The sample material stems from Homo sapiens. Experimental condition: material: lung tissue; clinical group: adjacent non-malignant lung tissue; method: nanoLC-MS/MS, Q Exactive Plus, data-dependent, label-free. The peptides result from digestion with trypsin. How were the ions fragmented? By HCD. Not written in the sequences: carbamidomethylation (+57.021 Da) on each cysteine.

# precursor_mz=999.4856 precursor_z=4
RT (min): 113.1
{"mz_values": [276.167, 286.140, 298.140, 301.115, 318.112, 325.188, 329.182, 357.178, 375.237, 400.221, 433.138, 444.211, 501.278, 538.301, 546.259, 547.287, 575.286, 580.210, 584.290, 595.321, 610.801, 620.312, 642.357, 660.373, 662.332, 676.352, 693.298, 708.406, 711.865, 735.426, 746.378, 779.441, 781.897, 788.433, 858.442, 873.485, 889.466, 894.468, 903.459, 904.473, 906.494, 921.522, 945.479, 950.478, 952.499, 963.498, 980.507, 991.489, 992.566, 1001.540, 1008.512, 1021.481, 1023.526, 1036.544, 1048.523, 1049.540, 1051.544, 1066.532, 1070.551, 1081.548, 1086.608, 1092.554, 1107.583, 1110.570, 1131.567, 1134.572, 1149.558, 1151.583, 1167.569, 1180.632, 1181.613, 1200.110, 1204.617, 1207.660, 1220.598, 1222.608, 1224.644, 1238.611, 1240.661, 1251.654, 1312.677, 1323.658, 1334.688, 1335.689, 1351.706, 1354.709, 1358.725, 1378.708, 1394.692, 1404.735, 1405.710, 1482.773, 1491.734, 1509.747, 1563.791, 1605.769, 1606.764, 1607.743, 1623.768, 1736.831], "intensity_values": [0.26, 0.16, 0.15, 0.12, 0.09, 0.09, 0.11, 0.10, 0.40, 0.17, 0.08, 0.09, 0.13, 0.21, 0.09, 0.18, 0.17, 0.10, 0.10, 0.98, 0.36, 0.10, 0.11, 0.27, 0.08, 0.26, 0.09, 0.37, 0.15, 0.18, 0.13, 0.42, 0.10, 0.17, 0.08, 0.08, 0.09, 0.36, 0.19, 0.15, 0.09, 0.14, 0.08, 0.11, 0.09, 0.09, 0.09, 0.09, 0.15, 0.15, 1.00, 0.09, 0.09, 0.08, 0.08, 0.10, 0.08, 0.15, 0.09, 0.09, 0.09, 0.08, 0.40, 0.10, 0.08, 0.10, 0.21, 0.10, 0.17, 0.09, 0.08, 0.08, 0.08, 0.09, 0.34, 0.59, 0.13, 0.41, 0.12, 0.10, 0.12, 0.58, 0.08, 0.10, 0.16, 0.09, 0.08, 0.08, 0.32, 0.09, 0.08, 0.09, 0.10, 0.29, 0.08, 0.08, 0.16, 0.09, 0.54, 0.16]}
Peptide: ASLQFLQN(+0.98)YTALASAVDAMDFINDATDVNDALGYVTR
Probability correct: 0.95
Chemical formula: C175H268N44O61S; Precursor error: +4.8 ppm; Explained intensity: 59%; From protein: Collagen alpha-1(VI) chain (COL6A1, P12109); Location: 889-925; Observed mass: 3993.913 Da; Order taken from the database: A1-Q4, L12-S14, A15-I22, N23-D24, T36-R37
Identified fragments:
y2: 276.167
int(AVD): 286.140
int(NDA): 301.115
int(DAM): 318.112
int(SLQ): 329.182
int(LQN(+0.98)): 357.178
y3: 375.237
b4: 400.221
int(DAMD): 433.138
y4: 538.301
b5: 547.287
y5: 595.321
b6-H2O: 642.357
b6: 660.373
y12^2+: 662.332
y6: 708.406
y7: 779.441
b7: 788.433
y8: 894.468
b8: 903.459
y9-NH3: 991.489
y9: 1008.512
b9-H2O: 1048.523
b9: 1066.532
y10: 1107.583
b10-H2O: 1149.558
b10: 1167.569
b11-H2O: 1220.598
y11: 1222.608
b11: 1238.611
y12: 1323.658
y13: 1394.692
b13-NH3: 1405.710
b14: 1509.747
y15-H2O: 1605.769
y15: 1623.768